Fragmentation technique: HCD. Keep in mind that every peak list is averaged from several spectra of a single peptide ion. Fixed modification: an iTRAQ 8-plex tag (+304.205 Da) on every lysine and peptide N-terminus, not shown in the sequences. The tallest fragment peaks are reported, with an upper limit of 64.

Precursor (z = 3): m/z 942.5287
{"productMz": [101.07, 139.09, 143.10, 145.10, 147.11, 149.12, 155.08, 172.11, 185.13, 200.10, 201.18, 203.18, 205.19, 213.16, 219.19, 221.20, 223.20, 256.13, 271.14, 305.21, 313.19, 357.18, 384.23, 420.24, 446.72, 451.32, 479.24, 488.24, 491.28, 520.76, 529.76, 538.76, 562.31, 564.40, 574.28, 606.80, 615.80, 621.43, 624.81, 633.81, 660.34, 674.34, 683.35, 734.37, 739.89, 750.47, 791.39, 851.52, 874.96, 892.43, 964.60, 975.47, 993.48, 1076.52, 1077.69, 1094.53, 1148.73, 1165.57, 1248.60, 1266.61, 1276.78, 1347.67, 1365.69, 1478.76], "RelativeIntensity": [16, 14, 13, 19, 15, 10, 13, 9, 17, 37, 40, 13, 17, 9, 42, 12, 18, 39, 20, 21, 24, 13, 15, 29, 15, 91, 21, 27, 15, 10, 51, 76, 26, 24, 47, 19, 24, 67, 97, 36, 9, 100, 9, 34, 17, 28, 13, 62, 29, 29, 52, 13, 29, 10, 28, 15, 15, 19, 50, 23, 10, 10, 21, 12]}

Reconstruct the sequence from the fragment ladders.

Precursor at m/z 942.5287 and 3+, hence neutral mass 2824.564 Da.

Beginning at water plus a proton (19.018), read the y ions from the C-terminus:
y1 451.32: +432.30 = K(+304.21)
y2 564.40: +113.08 = L/I
y3 621.43: +57.03 = G
y4 750.47: +129.04 = E
y5 851.52: +101.05 = T
y6 964.60: +113.08 = L/I
y7 1077.69: +113.09 = L/I
y8 1148.73: +71.04 = A
y9 1276.78: +128.05 = Q
Spacing between the final y ion and MH+: 1548.79 = residues not identified by this step

The b-ion series, read from the N-terminus, with a start of 1.007 (one proton):
b1 420.24: +419.23 = D with the terminal +304.21
b2 491.28: +71.04 = A
b3 562.31: +71.03 = A
b5 734.37: +172.06 = perhaps D + G (order unknown)
b6 791.39: +57.02 = G
b7 892.43: +101.04 = T
b8 993.48: +101.05 = T
b9 1094.53: +101.05 = T
b10 1165.57: +71.04 = A
b11 1266.61: +101.04 = T
b12 1365.69: +99.08 = V
b13 1478.76: +113.07 = L/I

Across the two ladders, b 1478.76 to the complement of y 1276.78: 71.04 = A

These steps get as far as DAA(172.06 Da)GTTTATVLAQALLTEGLK, leaving the gaps open. Each L may be isoleucine.

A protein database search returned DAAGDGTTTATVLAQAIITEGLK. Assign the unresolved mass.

172.06 Da is GD, whose residues add up to 172.048.
Calculated mass 2824.564 Da; observed 2824.564 Da.

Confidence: 0.99
Ions assigned: y(1) = 451.32; y(2) = 564.40; y(3) = 621.43; y(4) = 750.47; y(5) = 851.52; y(6) = 964.60; y(7) = 1077.69; y(8) = 1148.73; y(9) = 1276.78; b(1) = 420.24; b(2) = 491.28; b(3) = 562.31; b(5) = 734.37; b(6) = 791.39; b(7) = 892.43; b(8) = 993.48; b(9) = 1094.53; b(10) = 1165.57; b(11) = 1266.61; b(12) = 1365.69; b(13) = 1478.76; b(8)-18 = 975.47; b(9)-18 = 1076.52; b(11)-18 = 1248.60; b(12)-18 = 1347.67; int AQ-28 = 172.11; int LA = 185.13; int AQ = 200.10; int VL = 213.16; int AQA = 271.14; int LAQ = 313.19; int LAQA = 384.23; imm Q = 101.07; intact tag = 305.21